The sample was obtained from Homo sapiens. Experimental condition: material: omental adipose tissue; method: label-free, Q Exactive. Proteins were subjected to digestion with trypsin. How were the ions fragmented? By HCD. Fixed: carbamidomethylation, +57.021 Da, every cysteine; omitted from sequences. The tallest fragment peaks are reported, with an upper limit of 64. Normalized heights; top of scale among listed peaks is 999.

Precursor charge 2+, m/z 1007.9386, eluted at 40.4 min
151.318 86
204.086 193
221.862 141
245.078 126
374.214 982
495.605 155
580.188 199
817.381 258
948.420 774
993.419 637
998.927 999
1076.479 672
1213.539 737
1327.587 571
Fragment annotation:
| m/z | ion |
|---|---|
| 374.214 | y3 +AQR |
| 817.381 | y7 |
| 948.420 | y8 +M |
| 1076.479 | y9 +Q |
| 1213.539 | y10 +H |
| 1327.587 | y11 +N |
| 245.078 | b2 +DE |
| 998.927 | parent-NH3²⁺ |
Best hit: DENQSINHQMAQEDAQR at M+1 [very likely]
Mods: none
Molecular formula: C78H124N28O33S
Calculated mass: 2012.8606 Da
Protein: Annexin A7 (ANXA7, P20073)
Protein's organism: Homo sapiens
Neutral mass: 2013.863 Da (M+1 peak)
Stretches of unproven order: D1-E2, N3-I6, A11-D14, A15-R17